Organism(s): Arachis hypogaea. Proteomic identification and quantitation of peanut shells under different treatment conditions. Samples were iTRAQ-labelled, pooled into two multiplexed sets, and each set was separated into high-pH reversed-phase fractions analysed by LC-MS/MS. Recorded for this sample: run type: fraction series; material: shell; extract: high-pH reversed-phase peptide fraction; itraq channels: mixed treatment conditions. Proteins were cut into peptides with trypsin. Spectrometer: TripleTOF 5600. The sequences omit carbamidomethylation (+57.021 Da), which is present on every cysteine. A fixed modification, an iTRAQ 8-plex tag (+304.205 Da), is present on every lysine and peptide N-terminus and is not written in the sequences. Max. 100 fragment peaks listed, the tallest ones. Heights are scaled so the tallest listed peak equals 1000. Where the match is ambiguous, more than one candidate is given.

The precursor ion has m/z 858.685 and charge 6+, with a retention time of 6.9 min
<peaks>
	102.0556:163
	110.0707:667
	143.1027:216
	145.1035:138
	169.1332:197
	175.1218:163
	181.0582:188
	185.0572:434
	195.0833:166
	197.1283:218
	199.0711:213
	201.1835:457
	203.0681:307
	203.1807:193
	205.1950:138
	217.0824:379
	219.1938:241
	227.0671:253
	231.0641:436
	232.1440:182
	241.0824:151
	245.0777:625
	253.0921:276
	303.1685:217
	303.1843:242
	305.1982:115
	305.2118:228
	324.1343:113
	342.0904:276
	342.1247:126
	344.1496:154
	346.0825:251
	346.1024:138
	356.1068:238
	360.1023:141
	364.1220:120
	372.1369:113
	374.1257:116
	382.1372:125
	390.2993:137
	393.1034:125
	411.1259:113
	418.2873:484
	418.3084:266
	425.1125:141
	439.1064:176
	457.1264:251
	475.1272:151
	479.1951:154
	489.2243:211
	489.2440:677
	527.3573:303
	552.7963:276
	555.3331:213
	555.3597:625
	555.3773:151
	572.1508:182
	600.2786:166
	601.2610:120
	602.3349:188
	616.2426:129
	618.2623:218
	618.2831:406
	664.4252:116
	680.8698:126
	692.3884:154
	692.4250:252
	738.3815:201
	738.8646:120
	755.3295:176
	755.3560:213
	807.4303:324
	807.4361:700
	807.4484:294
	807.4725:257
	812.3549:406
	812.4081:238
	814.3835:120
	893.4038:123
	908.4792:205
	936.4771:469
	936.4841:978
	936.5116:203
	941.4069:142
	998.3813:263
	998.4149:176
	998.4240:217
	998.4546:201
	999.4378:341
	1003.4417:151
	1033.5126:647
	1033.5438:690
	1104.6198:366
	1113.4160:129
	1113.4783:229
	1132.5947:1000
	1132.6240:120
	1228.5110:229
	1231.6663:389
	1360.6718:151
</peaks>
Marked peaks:
- y1, 175.1218
- y2, 232.1440
- y3, 303.1843
- y5, 489.2440
- y6, 618.2831
- y7, 755.3560
- y8, 812.3549
- y9, 941.4069
- y10, 998.4240
- y11, 1113.4783
- y12, 1228.5110
- y16++, 1003.4417
- b2, 555.3597
- b3, 692.4250
- b4, 807.4361
- b5, 936.4841
- b6, 1033.5438
- b7, 1132.5947
- b8, 1231.6663
- b9++, 680.8698
- b10++, 738.3815
- y6-H2O, 600.2786
- y6-NH3, 601.2610
- a1, 390.2993
- a2, 527.3573
- a3, 664.4252
- a7, 1104.6198
- internal EGH, 324.1343
- internal VED, 344.1496
- internal HDE, 382.1372
- imm(E), 102.0556
- imm(H), 110.0707
- cleaved tag, 305.2118
Ranked matches:
1. LHHDEPVVEDEDDDEEDDDDDDEDDDKDDDGEGHEGEAGR (prob. 90%)
Modified residues: only the fixed ones
Molecular formula: C189[13C]14H296N56[15N]2O99
Intensity explained: 42%
Cleavages seen: 21 of 39
Protein: NAC-A/B domain-containing protein (Ahy_A10g046983, A0A445B167)
Residues: 19-58
Neutral mass: 5146.066 Da